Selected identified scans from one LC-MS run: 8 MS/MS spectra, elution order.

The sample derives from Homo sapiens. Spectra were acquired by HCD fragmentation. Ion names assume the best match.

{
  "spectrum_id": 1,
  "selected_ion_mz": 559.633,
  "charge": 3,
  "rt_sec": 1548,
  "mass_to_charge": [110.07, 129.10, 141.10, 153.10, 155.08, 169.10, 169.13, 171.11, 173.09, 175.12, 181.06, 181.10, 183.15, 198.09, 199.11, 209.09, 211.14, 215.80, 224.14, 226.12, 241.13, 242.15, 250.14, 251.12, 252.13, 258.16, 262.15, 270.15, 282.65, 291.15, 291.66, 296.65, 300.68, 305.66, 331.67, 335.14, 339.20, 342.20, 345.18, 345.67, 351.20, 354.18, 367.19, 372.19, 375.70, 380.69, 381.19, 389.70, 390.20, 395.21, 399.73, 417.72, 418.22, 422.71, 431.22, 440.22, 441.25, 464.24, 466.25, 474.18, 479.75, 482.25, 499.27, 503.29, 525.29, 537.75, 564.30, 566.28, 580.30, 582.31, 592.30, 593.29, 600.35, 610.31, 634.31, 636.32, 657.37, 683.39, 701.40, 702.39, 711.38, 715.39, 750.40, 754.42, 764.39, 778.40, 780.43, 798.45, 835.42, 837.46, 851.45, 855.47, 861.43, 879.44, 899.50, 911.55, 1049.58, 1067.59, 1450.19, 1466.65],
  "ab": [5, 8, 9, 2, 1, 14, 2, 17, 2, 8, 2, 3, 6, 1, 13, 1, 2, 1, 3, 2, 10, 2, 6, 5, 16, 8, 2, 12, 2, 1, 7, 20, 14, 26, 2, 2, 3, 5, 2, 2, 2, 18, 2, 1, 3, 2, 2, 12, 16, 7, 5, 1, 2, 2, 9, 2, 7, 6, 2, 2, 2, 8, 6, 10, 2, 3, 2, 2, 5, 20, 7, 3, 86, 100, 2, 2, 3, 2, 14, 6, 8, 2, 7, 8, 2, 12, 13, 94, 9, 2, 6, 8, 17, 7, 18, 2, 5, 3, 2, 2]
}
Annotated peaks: [(175.12, "y1"), (262.15, "y2"), (503.29, "y4"), (600.35, "y5"), (300.68, "y5++"), (701.40, "y6"), (351.20, "y6++"), (798.45, "y7"), (399.73, "y7++"), (899.50, "y8"), (1067.59, "y10"), (258.16, "b2"), (395.21, "b3"), (482.25, "b4"), (610.31, "b5"), (305.66, "b5++"), (354.18, "b6++"), (778.40, "b7"), (389.70, "b7++"), (879.44, "b8"), (440.22, "b8++"), (683.39, "y6-H2O"), (342.20, "y6-H2O++"), (441.25, "y8-H2O++"), (1049.58, "y10-H2O"), (525.29, "y10-H2O++"), (241.13, "b2-NH3"), (464.24, "b4-H2O"), (592.30, "b5-H2O"), (296.65, "b5-H2O++"), (345.18, "b6-H2O++"), (345.67, "b6-NH3++"), (380.69, "b7-H2O++"), (861.43, "b8-H2O"), (431.22, "b8-H2O++"), (479.75, "b9-H2O++"), (582.31, "a5"), (750.40, "a7"), (851.45, "a8"), (141.10, "int PA-CO"), (155.08, "int AT-H2O"), (169.10, "int PA"), (171.11, "int TP-CO"), (173.09, "int AT"), (181.10, "int TP-H2O"), (183.15, "int PL-CO"), (199.11, "int TP"), (211.14, "int PL"), (226.12, "int QP"), (242.15, "int LQ"), (252.13, "int PAT-H2O"), (270.15, "int PAT"), (339.20, "int PLQ"), (110.07, "Imm-H")]
What it could be:
  TRHSQPATPTPLQSR (very strong)

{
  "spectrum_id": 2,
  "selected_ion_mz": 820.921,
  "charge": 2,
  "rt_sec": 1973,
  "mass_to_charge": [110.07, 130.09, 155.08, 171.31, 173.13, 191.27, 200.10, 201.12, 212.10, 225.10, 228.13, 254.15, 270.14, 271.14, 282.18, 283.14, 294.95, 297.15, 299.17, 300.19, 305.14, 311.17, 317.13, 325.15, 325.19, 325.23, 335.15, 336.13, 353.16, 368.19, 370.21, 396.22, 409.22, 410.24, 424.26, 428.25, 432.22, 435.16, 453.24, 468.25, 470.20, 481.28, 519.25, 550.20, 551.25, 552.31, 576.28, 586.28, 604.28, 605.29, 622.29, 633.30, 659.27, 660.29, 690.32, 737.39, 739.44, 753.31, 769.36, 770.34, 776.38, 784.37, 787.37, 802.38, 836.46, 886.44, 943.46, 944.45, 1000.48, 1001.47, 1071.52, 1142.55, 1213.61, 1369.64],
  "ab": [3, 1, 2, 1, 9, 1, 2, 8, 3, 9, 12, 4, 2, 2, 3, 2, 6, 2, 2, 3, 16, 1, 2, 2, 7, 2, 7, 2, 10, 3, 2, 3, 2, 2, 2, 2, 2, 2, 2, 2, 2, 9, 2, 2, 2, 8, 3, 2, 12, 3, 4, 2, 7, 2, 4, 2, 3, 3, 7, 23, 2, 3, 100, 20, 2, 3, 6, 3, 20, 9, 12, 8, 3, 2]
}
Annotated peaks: [(432.22, "y4"), (519.25, "y5"), (576.28, "y6"), (633.30, "y7"), (690.32, "y8"), (787.37, "y9"), (886.44, "y10"), (943.46, "y11"), (1000.48, "y12"), (1071.52, "y13"), (1142.55, "y14"), (1213.61, "y15"), (201.12, "b2"), (300.19, "b3"), (428.25, "b4"), (130.09, "y1-NH3"), (769.36, "y9-H2O"), (770.34, "y9-NH3"), (282.18, "b3-H2O"), (410.24, "b4-H2O"), (481.28, "b5-H2O"), (552.31, "b6-H2O"), (737.39, "b9-H2O"), (836.46, "b10-H2O"), (173.13, "a2"), (155.08, "int PG"), (200.10, "int QA"), (212.10, "int PGG"), (228.13, "int VQ"), (254.15, "int GVP"), (271.14, "int QAA"), (299.17, "int VQA"), (311.17, "int GGVP"), (370.21, "int VQAA")]
What it could be:
  SIVQAAAGGVPGGGSNNGK (very strong)

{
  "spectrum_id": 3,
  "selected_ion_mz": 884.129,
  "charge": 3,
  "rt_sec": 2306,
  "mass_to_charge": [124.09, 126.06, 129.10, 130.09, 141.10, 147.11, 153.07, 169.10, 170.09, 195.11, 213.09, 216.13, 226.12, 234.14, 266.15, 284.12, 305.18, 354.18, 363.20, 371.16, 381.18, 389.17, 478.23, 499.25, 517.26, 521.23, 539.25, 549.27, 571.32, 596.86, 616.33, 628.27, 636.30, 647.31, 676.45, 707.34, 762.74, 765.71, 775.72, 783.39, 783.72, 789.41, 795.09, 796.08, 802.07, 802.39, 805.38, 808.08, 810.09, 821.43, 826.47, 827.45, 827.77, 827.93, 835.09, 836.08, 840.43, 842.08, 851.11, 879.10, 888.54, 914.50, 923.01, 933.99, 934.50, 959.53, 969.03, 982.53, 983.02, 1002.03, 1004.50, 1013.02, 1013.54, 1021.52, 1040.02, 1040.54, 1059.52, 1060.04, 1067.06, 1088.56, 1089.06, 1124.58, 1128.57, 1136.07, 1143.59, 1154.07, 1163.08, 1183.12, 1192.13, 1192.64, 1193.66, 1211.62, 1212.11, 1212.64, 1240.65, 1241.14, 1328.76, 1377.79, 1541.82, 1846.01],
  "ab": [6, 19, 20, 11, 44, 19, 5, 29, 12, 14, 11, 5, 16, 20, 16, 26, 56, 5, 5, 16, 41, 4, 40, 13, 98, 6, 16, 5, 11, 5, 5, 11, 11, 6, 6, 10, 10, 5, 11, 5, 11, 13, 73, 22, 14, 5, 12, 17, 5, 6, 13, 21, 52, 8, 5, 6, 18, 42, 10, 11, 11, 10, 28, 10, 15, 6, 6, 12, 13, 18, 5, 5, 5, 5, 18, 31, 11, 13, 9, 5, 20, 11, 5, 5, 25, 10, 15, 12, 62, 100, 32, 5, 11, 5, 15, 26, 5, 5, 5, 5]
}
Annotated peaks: [(147.11, "y1"), (234.14, "y2"), (305.18, "y3"), (517.26, "y5"), (616.33, "y6"), (826.47, "y8"), (596.86, "y11++"), (1377.79, "y13"), (923.01, "y17++"), (1002.03, "y19++"), (1143.59, "y22++"), (1192.13, "y23++"), (795.09, "y23+++"), (1240.65, "y24++"), (851.11, "y25+++"), (129.10, "y1-H2O"), (130.09, "y1-NH3"), (216.13, "y2-H2O"), (499.25, "y5-H2O"), (914.50, "y17-NH3++"), (1183.12, "y23-H2O++"), (153.07, "b2-H2O"), (266.15, "int APP"), (284.12, "int PAD"), (354.18, "int PQQ"), (363.20, "int APPP"), (371.16, "int PADS"), (381.18, "int PPAD"), (478.23, "int PPPAD"), (539.25, "int PPADSA"), (676.45, "int PLRPLV")]
What it could be:
  [+42.0106]-GAPPPADSAPQQNGQPLRPLVPDASK (strong)

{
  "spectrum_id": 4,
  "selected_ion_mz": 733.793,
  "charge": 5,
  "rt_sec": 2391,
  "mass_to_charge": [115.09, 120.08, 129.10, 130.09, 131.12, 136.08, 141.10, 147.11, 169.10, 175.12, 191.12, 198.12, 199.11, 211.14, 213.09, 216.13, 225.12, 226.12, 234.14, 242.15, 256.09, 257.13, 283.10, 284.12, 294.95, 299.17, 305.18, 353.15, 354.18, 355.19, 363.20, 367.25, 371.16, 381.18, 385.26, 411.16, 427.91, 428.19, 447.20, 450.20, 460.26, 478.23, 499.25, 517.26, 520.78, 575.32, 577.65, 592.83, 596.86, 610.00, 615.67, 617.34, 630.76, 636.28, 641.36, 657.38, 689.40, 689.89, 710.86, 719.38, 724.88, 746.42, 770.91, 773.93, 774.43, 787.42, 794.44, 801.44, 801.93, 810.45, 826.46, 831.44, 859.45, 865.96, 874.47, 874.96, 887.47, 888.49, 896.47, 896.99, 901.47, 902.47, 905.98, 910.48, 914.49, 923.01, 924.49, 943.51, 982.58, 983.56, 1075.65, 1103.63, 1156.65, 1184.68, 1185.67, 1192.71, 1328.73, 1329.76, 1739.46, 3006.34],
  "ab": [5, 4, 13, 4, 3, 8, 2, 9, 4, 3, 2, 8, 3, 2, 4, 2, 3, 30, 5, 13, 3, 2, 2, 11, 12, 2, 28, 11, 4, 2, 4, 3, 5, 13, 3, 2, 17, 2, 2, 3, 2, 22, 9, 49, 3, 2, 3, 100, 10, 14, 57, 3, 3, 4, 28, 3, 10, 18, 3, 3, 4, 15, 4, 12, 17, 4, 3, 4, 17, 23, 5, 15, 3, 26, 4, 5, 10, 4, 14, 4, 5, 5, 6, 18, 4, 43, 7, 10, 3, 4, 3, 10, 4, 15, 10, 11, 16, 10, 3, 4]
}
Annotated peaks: [(147.11, "y1"), (234.14, "y2"), (305.18, "y3"), (517.26, "y5"), (826.46, "y8"), (982.58, "y9"), (1192.71, "y11"), (596.86, "y11++"), (689.40, "y13++"), (746.42, "y14++"), (810.45, "y15++"), (874.47, "y16++"), (923.01, "y17++"), (615.67, "y17+++"), (774.43, "b15++"), (129.10, "y1-H2O"), (130.09, "y1-NH3"), (216.13, "y2-H2O"), (499.25, "y5-H2O"), (801.44, "y15-H2O++"), (801.93, "y15-NH3++"), (865.96, "y16-NH3++"), (914.49, "y17-NH3++"), (225.12, "b2-H2O"), (520.78, "b9-NH3++"), (226.12, "int GAP"), (284.12, "int PAD"), (354.18, "int PQQ"), (363.20, "int APPP"), (367.25, "int PLR"), (371.16, "int PADS"), (381.18, "int PPAD"), (428.19, "int QQNG"), (478.23, "int PPPAD"), (120.08, "Imm-F")]
What it could be:
  [+42.0106]-SLNKTARPFGAPPPADSAPQQNGQPLRPLVPDASK (strong)

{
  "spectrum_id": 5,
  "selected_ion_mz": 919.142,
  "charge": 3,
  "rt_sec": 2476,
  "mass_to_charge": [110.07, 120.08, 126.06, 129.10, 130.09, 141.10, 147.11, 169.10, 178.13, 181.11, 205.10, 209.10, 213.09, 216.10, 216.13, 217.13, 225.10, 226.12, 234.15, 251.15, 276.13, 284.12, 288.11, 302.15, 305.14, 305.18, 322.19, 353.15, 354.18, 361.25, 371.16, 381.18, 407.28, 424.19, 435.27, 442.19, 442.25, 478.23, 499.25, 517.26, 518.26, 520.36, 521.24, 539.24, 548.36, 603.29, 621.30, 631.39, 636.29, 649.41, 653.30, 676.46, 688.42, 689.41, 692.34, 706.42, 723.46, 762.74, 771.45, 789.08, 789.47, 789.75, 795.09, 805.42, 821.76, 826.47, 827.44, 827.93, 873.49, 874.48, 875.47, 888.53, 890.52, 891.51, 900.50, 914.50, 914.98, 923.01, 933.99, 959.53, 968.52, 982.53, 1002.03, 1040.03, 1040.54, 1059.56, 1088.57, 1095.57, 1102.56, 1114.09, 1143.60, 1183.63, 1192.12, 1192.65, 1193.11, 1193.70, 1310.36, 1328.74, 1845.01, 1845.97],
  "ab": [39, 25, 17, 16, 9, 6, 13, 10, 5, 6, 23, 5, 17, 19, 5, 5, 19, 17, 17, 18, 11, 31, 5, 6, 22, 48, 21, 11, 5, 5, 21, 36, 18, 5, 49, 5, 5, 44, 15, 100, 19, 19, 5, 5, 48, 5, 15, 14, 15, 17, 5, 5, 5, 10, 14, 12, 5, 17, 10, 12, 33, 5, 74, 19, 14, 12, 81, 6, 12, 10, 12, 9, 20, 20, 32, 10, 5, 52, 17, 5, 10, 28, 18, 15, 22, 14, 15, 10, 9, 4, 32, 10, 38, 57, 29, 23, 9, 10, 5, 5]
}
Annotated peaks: [(147.11, "y1"), (234.15, "y2"), (305.18, "y3"), (517.26, "y5"), (826.47, "y8"), (689.41, "y13++"), (874.48, "y16++"), (1845.01, "y17"), (923.01, "y17++"), (1002.03, "y19++"), (1059.56, "y20++"), (1143.60, "y22++"), (1192.12, "y23++"), (827.44, "y24+++"), (205.10, "b2"), (276.13, "b3"), (129.10, "y1-H2O"), (130.09, "y1-NH3"), (216.13, "y2-H2O"), (499.25, "y5-H2O"), (914.50, "y17-NH3++"), (226.12, "int GAP"), (284.12, "int PAD"), (354.18, "int PQQ"), (371.16, "int PADS"), (381.18, "int PPAD"), (442.19, "int PADSA"), (478.23, "int PPPAD"), (539.24, "int PPADSA"), (653.30, "int PQQNGQ"), (120.08, "Imm-F")]
What it could be:
  FGAPPPADSAPQQNGQPLRPLVPDASK (very strong)

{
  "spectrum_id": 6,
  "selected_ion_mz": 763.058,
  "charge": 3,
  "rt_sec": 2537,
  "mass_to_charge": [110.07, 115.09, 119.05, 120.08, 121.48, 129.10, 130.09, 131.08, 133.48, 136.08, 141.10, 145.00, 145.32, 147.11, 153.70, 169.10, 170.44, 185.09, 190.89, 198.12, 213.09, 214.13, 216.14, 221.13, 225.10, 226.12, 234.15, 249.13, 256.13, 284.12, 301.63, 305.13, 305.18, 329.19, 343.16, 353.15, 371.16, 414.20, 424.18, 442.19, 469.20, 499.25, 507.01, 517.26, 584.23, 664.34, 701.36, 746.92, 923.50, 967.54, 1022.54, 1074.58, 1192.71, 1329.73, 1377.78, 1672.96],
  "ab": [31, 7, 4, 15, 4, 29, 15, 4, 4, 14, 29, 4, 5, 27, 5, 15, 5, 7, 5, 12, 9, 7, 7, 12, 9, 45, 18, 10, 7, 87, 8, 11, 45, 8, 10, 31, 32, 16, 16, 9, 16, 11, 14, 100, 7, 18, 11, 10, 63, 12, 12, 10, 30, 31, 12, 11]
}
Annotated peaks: [(147.11, "y1"), (234.15, "y2"), (305.18, "y3"), (517.26, "y5"), (1192.71, "y11"), (1377.78, "y13"), (923.50, "y17++"), (169.10, "b2"), (284.12, "b3"), (371.16, "b4"), (442.19, "b5"), (129.10, "y1-H2O"), (130.09, "y1-NH3"), (216.14, "y2-H2O"), (499.25, "y5-H2O"), (353.15, "b4-H2O"), (424.18, "b5-H2O"), (141.10, "a2"), (256.13, "a3"), (343.16, "a4"), (414.20, "a5"), (185.09, "int PD-CO"), (198.12, "int PQ-CO"), (213.09, "int PD"), (226.12, "int PQ"), (469.20, "int PQQN[+0.9840]")]
What it could be:
  PADSAPQQN[+0.9840]GQPLRPLVPDASK (strong)

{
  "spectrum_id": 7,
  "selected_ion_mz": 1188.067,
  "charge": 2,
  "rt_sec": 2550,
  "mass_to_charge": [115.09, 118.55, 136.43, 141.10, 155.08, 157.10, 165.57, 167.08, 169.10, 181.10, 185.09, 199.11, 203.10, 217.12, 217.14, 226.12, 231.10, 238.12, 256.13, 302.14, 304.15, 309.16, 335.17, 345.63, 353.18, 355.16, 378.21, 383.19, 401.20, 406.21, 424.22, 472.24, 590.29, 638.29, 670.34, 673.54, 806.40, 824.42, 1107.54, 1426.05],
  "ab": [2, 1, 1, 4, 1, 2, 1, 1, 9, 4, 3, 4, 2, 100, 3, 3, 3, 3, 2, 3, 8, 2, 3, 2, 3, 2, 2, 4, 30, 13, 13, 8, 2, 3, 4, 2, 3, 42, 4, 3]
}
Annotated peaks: [(217.12, "y2"), (304.15, "y3"), (401.20, "y4"), (472.24, "y5"), (670.34, "y7"), (824.42, "y9"), (1107.54, "y11"), (231.10, "b2"), (302.14, "b3"), (199.11, "y2-H2O"), (383.19, "y4-H2O"), (203.10, "a2"), (141.10, "int AP-CO"), (155.08, "int PG"), (157.10, "int PS-CO"), (169.10, "int AP"), (185.09, "int PS"), (226.12, "int PQ"), (238.12, "int PAS-H2O"), (256.13, "int PAS"), (353.18, "int PGPT"), (355.16, "int PQE"), (424.22, "int PAPAS"), (638.29, "int PQEPW")]
What it could be:
  TEAPAPASSTPQEPWPGPTAPSPT as its M+1 isotope (strong)

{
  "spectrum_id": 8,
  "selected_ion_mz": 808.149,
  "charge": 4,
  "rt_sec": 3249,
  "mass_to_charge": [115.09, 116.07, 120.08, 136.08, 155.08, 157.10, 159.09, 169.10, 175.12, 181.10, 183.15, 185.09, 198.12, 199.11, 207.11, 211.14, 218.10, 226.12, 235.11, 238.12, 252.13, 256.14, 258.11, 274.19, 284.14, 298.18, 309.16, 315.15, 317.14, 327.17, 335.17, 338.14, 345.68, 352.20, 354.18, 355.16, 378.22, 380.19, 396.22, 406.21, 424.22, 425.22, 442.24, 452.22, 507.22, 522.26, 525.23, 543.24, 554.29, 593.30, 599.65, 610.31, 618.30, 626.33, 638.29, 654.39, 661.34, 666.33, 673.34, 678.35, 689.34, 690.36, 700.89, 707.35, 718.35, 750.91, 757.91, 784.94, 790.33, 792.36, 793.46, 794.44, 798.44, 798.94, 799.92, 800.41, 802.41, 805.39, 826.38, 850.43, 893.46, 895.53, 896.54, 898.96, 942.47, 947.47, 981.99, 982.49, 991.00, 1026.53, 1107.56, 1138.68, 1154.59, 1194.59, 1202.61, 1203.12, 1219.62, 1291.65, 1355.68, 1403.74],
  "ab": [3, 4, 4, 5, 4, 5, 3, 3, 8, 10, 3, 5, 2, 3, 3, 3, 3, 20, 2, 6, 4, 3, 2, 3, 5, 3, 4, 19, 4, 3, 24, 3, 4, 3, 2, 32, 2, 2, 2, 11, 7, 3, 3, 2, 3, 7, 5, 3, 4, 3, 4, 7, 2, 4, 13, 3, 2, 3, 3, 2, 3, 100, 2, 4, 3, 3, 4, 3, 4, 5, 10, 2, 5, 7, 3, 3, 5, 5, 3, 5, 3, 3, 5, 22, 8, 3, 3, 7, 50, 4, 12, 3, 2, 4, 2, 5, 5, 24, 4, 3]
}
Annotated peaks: [(175.12, "y1"), (522.26, "y4"), (593.30, "y5"), (690.36, "y6"), (345.68, "y6++"), (805.39, "y7"), (1355.68, "y12"), (678.35, "y12++"), (850.43, "y15++"), (898.96, "y16++"), (599.65, "y16+++"), (942.47, "y17++"), (991.00, "y18++"), (1026.53, "y19++"), (718.35, "y20+++"), (1202.61, "y23++"), (543.24, "b5"), (826.38, "b7"), (673.34, "y6-NH3"), (981.99, "y18-H2O++"), (982.49, "y18-NH3++"), (525.23, "b5-H2O"), (252.13, "int PGP"), (309.16, "int TPQ-H2O"), (327.17, "int TPQ"), (355.16, "int PQE"), (424.22, "int PGPTA"), (442.24, "int PTSR"), (452.22, "int PQEP"), (626.33, "int PSPTSR"), (638.29, "int PQEPW"), (666.33, "int PPWAVD"), (120.08, "Imm-F"), (159.09, "Imm-W"), (1203.12, "y23++ M+1")]
What it could be:
  STPQEPWPGPTAPSPTSRPPWAVDPAFAER (strong)